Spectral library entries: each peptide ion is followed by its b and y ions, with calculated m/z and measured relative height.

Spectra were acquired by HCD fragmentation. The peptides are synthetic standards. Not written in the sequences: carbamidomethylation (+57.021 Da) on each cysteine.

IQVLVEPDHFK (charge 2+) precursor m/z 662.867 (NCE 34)
147.11	6	y1
242.15	100	b2
294.18	6	y2
341.22	41	b3
431.24	28	y3
454.30	5	b4
546.27	3	y4
643.32	63	y5
772.36	20	y6
871.43	37	y7
984.51	49	y8
1083.58	64	y9
1211.64	1	y10

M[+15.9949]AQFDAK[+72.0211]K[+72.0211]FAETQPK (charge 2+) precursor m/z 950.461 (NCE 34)
147.11	12	y1
219.08	30	b2
244.17	92	y2
347.14	100	b3
372.22	10	y3
473.27	38	y4
494.21	9	b4
602.31	27	y5
609.23	6	b5
673.35	45	y6
680.27	6	b6
820.42	70	y7
880.39	5	b7
1020.54	66	y8
1080.50	4	b8
1220.65	36	y9
1291.69	32	y10
1406.72	51	y11
1553.78	37	y12
1681.84	4	y13

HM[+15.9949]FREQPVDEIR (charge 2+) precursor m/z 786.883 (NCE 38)
175.12	66	y1
285.10	3	b2
288.20	100	y2
417.25	62	y3
423.19	3	b6++
532.27	4	y4
571.30	4	y9++
644.84	12	y10++
728.39	27	y6
856.45	12	y7
985.49	18	y8
1156.52	4	b9

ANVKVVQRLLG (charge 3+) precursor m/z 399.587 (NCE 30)
186.09	45	b2
189.12	12	y2
285.16	12	b3
448.28	41	b8++
456.80	52	y8++
458.31	31	y4
504.82	9	b9++
506.34	28	y9++
512.32	24	b5
563.36	25	y10++
586.37	67	y5
611.39	6	b6
685.44	75	y6
784.50	100	y7
912.60	30	y8

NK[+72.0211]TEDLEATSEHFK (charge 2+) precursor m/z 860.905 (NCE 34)
147.11	8	y1
294.18	14	y2
315.17	100	b2
416.21	15	b3
431.24	31	y3
545.26	2	b4
560.28	8	y4
647.31	22	y5
660.28	6	b5
748.36	19	y6
773.37	2	b6
819.40	38	y7
902.41	2	b7
948.44	32	y8
1061.53	28	y9
1176.55	31	y10
1305.60	33	y11
1406.64	65	y12

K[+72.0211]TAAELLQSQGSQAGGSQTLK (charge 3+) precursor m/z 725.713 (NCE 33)
147.11	18	y1
260.20	8	y2
302.17	20	b2
343.69	2	b6++
361.24	16	y3
373.21	17	b3
400.23	14	b7++
444.25	13	b4
445.24	2	y9++
464.26	2	b8++
489.30	9	y4
507.78	4	b9++
573.29	26	b5
576.34	9	y5
600.32	9	b11++
633.36	18	y6
686.37	74	b6
690.38	100	y7
761.42	83	y8
799.46	21	b7
866.45	4	y17++
889.47	21	y9
927.51	10	b8
937.48	5	y19++
958.47	3	b19++
976.51	24	y10
1014.55	3	b9
1033.53	80	y11
1161.59	10	y12
1248.62	30	y13
1286.66	2	b12
1376.68	4	y14

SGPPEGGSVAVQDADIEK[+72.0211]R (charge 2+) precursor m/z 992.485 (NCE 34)
175.12	58	y1
242.11	12	b3
375.24	42	y2
468.21	14	b5
504.28	14	y3
525.23	15	b6
582.25	10	b7
617.36	37	y4
803.43	53	y6
918.45	23	y7
920.46	100	y17++
1046.51	45	y8
1145.58	33	y9
1216.62	66	y10
1315.69	25	y11
1459.74	14	y13
1516.76	39	y14
1742.86	38	y16

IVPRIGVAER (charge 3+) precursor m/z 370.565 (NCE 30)
175.12	7	y1
213.16	4	b2
375.20	2	y3
400.74	2	y7++
449.27	100	y8++
498.80	9	y9++
531.29	3	y5
644.37	7	y6

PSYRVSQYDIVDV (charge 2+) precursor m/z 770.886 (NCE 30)
118.09	2	y1
185.09	2	b2
233.11	13	y2
332.18	4	y3
409.71	4	b7++
491.24	3	b8++
504.26	2	b4
548.76	100	b9++
603.32	2	b5
605.30	15	b10++
654.83	2	b11++
690.36	2	b6
712.35	6	b12++
818.42	7	b7
981.48	4	b8
1096.51	45	b9
1209.59	20	b10
1308.66	5	b11
1423.69	2	b12

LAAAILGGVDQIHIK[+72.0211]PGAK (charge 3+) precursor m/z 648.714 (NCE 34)
147.11	12	y1
185.13	69	b2
218.15	8	y2
256.17	88	b3
275.17	7	y3
327.20	70	b4
343.22	3	y6++
372.22	100	y4
411.75	4	y7++
440.29	20	b5
468.29	3	y8++
532.32	3	y9++
553.37	2	b6
572.34	41	y5
589.83	17	y10++
639.36	6	y11++
667.88	14	y12++
685.42	20	y6
696.39	64	y13++
752.93	47	y14++
809.47	10	y15++
822.48	52	y7
844.99	3	y16++
880.51	2	y17++
881.51	1	b10
935.57	17	y8
1063.63	7	y9
1178.65	20	y10
1277.72	3	y11
1334.74	5	y12
1391.76	19	y13
1504.85	4	y14